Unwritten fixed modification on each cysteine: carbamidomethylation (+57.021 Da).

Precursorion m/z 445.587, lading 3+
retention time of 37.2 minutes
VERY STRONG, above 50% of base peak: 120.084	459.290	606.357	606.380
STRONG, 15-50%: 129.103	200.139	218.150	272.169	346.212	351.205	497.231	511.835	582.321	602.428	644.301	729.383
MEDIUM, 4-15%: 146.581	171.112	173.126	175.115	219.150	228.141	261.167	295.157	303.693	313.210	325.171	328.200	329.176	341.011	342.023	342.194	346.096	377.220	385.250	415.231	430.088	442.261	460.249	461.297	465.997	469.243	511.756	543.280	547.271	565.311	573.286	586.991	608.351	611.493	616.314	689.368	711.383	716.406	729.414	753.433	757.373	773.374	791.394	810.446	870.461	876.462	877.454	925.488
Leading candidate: IKAPN(+0.98)GFFLQAK
Probability correct: 0.95
Modified residues: deamidation on N5
Monoisotopic mass: 1333.7394 Da
Bond coverage: 9 of 11
Stretches of unproven order: I1-K2, A11-K12
Ion assignments: 120.084: immonium F; 129.103: y1-18; 200.139: y2-18; 218.150: y2; 219.150: y2 iso1; 303.693: y5^2; 328.200: y3-18; 329.176: y3-17; 346.212: y3; 377.220: y6^2; 442.261: y4-17; 459.290: y4; 460.249: int. FLQA; 511.756: y9^2; 547.271: y10^2; 565.311: b6-17; 582.321: b6; 606.357: y5; 711.383: b7-18; 729.383: b7; 753.433: y6; 810.446: y7; 876.462: b8; 877.454: b8 iso1; 925.488: y8

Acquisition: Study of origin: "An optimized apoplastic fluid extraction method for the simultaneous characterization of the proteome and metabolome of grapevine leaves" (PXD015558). Species sampled: Vitis vinifera. Sample details: material: leaf apoplastic fluid; extract: apoplastic proteins, methanol/ammonium acetate precipitated, in-gel trypsin digest. Digestion was done with trypsin. The experiment used TripleTOF 6600 as its mass spectrometer.